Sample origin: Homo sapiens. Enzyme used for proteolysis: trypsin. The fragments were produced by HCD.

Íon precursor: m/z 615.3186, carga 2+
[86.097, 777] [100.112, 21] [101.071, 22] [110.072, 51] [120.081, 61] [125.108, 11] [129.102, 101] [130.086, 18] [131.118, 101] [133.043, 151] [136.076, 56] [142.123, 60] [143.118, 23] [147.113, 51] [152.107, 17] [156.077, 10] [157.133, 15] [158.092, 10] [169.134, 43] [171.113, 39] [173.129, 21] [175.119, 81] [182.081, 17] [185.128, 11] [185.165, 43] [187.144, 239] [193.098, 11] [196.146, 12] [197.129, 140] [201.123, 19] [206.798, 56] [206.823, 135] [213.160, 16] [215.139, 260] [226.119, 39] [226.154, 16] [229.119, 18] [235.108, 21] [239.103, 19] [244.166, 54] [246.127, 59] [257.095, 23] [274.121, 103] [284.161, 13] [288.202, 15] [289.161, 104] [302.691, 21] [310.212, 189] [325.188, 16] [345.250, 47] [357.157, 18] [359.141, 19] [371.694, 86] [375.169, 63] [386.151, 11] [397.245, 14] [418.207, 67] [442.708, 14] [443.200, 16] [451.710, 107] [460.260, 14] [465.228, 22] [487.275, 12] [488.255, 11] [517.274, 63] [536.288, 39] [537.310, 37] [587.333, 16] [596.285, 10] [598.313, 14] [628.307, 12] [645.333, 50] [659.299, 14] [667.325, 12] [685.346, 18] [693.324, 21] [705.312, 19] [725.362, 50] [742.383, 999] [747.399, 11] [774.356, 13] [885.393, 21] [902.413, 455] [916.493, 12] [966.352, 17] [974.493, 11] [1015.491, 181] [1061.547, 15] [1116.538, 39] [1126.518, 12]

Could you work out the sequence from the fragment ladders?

Precursor m/z 615.3186 at 2+ works out to 1228.623 Da neutral mass.

From the C-terminus, the y series, with water plus one proton (19.018) as its origin:
y1 175.119: +156.101 = R
y2 289.161: +114.042 = N
y3 418.207: +129.046 = E
y4 517.274: +99.067 = V
y5 645.333: +128.059 = Q
y6 742.383: +97.050 = P
y7 902.413: +160.030 = C(+57.02)
y8 1015.491: +113.078 = L/I
y9 1116.538: +101.047 = T
From the last y ion to the whole peptide (MH+): 113.09 = L/I

In the b series, reading runs from the N-terminus and begins at a proton (1.007):
b2 215.139: +214.132 = a gap, perhaps L/I + T
b4 488.255: +273.116 = a gap, perhaps C(+57.02) + L/I, or S + W

Sequence matched: LTIC(+57.02)PQVENR (theoretical mass 1228.623 Da). The mass differences alone cannot distinguish L from I.

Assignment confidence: very high, 99%
Ions assigned: y6 at 742.383 | Imm-L/I at 86.097 | y7 at 902.413 | b2 at 215.139 | a2 at 187.144 | b3-H2O at 310.212 | y8 at 1015.491 | Imm-C(cam) at 133.043 | b2-H2O at 197.129 | y7++ at 451.710 | y2 at 289.161 | internal IC(+57.02) at 274.121 | y6++ at 371.694 | y1 at 175.119 | y3 at 418.207 | y4 at 517.274 | internal TIC(+57.02) at 375.169 | internal IC(+57.02)-CO at 246.127 | y5 at 645.333 | y6-NH3 at 725.362 | y9 at 1116.538 | internal PQ at 226.119 | Imm-Q at 101.071 | y7-NH3 at 885.393 | internal VE-CO at 201.123 | internal TIC(+57.02)-H2O at 357.157 | internal VE at 229.119 | y7-NH3++ at 443.200 | internal PQV at 325.188 | y7-H2O++ at 442.708 | a4 at 460.260 | y5-NH3 at 628.307 | internal C(+57.02)PQ at 386.151 | b4 at 488.255 | y1-NH3 at 158.092